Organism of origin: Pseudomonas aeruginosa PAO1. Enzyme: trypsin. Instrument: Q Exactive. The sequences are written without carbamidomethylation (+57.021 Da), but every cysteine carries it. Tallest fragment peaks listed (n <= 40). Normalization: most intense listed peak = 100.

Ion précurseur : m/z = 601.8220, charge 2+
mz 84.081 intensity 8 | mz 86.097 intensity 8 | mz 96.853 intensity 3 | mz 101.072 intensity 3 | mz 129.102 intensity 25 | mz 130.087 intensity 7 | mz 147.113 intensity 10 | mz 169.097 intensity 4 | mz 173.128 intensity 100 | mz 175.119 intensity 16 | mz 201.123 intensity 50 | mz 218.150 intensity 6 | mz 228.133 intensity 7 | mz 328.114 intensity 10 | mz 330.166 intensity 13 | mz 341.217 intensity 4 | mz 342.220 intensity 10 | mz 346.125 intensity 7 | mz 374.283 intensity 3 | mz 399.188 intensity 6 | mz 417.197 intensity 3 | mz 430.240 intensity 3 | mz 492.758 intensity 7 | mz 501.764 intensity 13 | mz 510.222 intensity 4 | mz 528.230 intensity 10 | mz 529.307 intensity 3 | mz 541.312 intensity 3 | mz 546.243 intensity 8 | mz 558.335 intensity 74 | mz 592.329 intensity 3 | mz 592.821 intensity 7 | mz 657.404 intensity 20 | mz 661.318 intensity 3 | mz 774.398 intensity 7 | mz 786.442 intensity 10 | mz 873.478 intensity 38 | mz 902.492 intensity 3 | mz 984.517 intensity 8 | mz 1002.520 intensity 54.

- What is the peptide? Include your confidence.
    TVESEVPSARK [very strong]

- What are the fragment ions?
  84.081  imm(K-NH3)
129.102  y1-H2O
130.087  y1-NH3
147.113  y1
173.128  a2
201.123  b2
328.114  internal ESE-H2O
330.166  b3
346.125  internal ESE
399.188  b4-H2O
417.197  b4
492.758  y9-H2O^2
501.764  y9^2
528.230  b5-H2O
541.312  y5-NH3
546.243  b5
558.335  y5
592.821  p-H2O^2
657.404  y6
786.442  y7
873.478  y8
984.517  y9-H2O
1002.520  y9

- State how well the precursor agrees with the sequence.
  Error -0.7 ppm vs. calculated m/z 601.8224.

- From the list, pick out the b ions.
  b2, b3, b4 and b5.